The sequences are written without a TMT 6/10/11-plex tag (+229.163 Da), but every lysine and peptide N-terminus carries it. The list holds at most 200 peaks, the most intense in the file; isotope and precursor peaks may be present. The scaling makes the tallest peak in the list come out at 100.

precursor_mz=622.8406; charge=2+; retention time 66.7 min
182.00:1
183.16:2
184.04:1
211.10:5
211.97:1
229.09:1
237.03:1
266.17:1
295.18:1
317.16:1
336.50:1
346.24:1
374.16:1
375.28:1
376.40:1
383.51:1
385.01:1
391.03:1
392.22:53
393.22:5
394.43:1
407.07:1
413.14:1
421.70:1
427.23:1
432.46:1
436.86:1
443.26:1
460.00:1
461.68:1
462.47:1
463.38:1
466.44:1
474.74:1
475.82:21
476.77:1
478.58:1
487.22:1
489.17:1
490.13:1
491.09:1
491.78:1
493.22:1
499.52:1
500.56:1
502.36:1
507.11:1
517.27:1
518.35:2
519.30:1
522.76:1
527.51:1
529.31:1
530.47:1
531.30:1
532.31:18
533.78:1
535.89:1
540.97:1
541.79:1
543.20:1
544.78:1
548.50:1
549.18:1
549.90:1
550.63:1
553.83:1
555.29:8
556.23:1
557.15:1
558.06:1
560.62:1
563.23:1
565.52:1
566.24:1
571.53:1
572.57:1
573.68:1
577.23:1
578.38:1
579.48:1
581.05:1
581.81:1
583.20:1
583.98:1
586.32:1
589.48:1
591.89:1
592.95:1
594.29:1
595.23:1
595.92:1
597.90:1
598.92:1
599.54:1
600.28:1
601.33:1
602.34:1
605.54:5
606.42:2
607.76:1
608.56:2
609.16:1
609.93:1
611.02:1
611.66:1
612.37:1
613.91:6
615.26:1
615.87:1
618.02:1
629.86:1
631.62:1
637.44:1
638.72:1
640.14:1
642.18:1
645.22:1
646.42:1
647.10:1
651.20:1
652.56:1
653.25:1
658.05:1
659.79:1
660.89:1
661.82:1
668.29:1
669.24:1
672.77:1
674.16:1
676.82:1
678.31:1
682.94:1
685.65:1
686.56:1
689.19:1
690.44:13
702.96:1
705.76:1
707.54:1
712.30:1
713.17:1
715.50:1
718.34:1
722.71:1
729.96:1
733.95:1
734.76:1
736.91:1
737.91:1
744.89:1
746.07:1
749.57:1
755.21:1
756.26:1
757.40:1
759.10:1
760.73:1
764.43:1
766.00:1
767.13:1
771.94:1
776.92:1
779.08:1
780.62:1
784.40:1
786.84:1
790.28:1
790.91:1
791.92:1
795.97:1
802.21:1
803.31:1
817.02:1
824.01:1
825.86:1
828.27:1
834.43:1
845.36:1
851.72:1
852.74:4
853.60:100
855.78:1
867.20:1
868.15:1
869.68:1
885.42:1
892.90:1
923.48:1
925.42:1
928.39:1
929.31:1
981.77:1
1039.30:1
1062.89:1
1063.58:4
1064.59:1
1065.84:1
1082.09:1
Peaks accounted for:
* 392.22 = y3 +PLY
* 555.29 = y4 +Y
* 690.44 = b4
* 853.60 = b5 +Y
* 1063.58 = b7 +PL
* 613.91 = p-H2O^2
* 393.22 = y3 isotope
* 556.23 = y4 isotope
* 1064.59 = b7 isotope
Possible identities:
1) SPYLYPLY, near certain
Theoretical neutral mass: 1243.6692 Da; Error: -2.0 ppm; Share of listed intensity explained: 63%; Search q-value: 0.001; Neutral mass: 1243.667 Da; Termini: one end was not made by the enzyme

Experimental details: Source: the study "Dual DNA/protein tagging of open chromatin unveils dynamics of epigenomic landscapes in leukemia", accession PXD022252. organism=Homo sapiens. Sample details: material: nuclear lysate; extract: streptavidin enrichment of biotin-tagged chromatin proteins. Enzyme used for proteolysis: trypsin. The peptide ions were fragmented by CID; the mass spectrometer was LTQ Orbitrap. Low-resolution MS/MS; allow 0.5 m/z on fragment masses.